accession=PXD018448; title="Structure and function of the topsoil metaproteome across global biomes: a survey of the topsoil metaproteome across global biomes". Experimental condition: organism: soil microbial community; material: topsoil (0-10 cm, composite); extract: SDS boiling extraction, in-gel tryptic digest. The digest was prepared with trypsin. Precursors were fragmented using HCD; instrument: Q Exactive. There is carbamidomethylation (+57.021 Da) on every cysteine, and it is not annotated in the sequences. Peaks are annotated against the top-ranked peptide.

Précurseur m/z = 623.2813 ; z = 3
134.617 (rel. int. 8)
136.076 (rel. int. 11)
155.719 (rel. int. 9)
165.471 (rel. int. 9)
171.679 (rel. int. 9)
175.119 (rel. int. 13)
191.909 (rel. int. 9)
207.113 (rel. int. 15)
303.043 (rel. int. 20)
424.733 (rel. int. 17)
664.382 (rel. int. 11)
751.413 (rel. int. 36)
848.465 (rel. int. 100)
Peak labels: 175.119 [y1], 664.382 [y5], 751.413 [y6], 848.465 [y7], 424.733 [y7^2], 136.076 [imm Y]
Possible peptides:
1) YSGSSCGSSFPSNLVYR (confidence 0.90)
Mods: only the fixed ones | Molecular formula: C80H118N22O28S | Theoretical neutral mass: 1866.8207 Da | Mass error: +0.8 ppm | Share of listed intensity explained: 70% | Bonds covered: 4 of 16 | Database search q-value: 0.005 | Measured neutral mass: 1866.822 Da | Order not fixed by the main ion series: Y1-F10, N13-Y16